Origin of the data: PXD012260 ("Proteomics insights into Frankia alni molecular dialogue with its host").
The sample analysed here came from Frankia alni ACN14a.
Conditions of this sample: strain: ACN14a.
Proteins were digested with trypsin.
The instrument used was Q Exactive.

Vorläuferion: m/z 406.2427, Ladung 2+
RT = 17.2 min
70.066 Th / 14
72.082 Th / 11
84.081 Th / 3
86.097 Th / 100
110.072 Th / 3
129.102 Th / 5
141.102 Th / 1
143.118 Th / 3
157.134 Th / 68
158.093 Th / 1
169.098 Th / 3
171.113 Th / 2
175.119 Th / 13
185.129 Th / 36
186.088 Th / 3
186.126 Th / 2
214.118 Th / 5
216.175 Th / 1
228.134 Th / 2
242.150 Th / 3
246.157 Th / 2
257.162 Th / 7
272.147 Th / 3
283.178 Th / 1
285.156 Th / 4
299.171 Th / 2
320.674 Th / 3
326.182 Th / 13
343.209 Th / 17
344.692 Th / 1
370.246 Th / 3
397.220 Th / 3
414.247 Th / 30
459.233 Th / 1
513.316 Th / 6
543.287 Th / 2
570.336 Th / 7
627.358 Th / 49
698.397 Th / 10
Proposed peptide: LAGGVAPAR
How sure: almost certain
Calculated mass: 810.4712 Da
Matched intensity: 94%
Cleavages seen: 8 of 8
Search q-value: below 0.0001
Organism: Frankia alni
Precursor neutral mass: 810.471 Da
Order not shown by the fragments: none
Fragment matches:
70.07	imm(P)
72.08	imm(V)
86.10	imm(L/I)
141.10	internal AP-CO
143.12	internal VA-CO
157.13	a2+
158.09	y1-NH3+
169.10	internal AP
171.11	internal VA
175.12	y1+
185.13	b2+
186.09	internal AGG
214.12	internal GGV
228.13	internal GVA
242.15	b3+
246.16	y2+
257.16	y5++
285.16	internal AGGV
299.17	b4+
326.18	y3-NH3+
343.21	y3+
397.22	y4-NH3+
414.25	y4+
513.32	y5+
570.34	y6+
627.36	y7+
698.40	y8+